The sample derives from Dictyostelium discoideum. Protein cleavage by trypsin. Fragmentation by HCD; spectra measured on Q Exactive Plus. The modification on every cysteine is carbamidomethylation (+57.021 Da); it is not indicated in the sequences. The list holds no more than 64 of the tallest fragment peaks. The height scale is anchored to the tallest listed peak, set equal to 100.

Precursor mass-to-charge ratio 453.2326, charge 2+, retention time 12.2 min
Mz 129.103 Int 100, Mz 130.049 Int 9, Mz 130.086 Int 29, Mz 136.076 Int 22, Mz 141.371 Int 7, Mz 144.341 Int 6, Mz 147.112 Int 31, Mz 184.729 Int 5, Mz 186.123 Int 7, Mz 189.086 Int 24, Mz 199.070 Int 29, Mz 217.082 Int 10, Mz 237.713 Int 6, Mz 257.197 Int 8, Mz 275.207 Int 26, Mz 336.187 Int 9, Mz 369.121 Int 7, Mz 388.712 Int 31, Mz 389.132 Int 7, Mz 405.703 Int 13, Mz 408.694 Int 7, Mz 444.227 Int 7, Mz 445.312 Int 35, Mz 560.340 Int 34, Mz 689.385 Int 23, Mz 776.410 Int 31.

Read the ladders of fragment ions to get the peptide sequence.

The precursor at m/z 453.2326 with charge 2+ has a neutral mass of 904.451 Da.

We read the y series from the C-terminus, starting from water plus a proton (19.018):
y1 147.112: +128.094 = K
y2 275.207: +128.095 = K
y4 445.312: +170.105 = possibly A + V, or G + L/I
y5 560.340: +115.028 = D
y6 689.385: +129.045 = E
y7 776.410: +87.025 = S
How far from the last y ion to MH+? 129.05 = perhaps E

b series read N-terminus first; origin at a proton (1.007):
b1 130.049: +129.042 = perhaps E
b2 217.082: +87.033 = S

Result: <gap 129.042>SED<gap 170.105>KK, incomplete where a mass is shown.

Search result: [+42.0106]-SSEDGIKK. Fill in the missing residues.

- [+42.0106]-S: calculated 129.043, observed 129.042
- GI: calculated 170.106, observed 170.105
Whole peptide: calculated 904.450 Da, measured 904.451.

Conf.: very high, 99%
Fragment ions:
| m/z | ion |
|---|---|
| 129.103 | y(1)-H2O |
| 130.049 | b(1) |
| 130.086 | y(1)-NH3 |
| 147.112 | y(1) |
| 189.086 | a(2) |
| 199.070 | b(2)-H2O |
| 217.082 | b(2) |
| 257.197 | y(2)-H2O |
| 275.207 | y(2) |
| 336.187 | y(6)-H2O++ |
| 388.712 | y(7)++ |
| 389.132 | int SEDG |
| 444.227 | prec-H2O++ |
| 445.312 | y(4) |
| 560.340 | y(5) |
| 689.385 | y(6) |
| 776.410 | y(7) |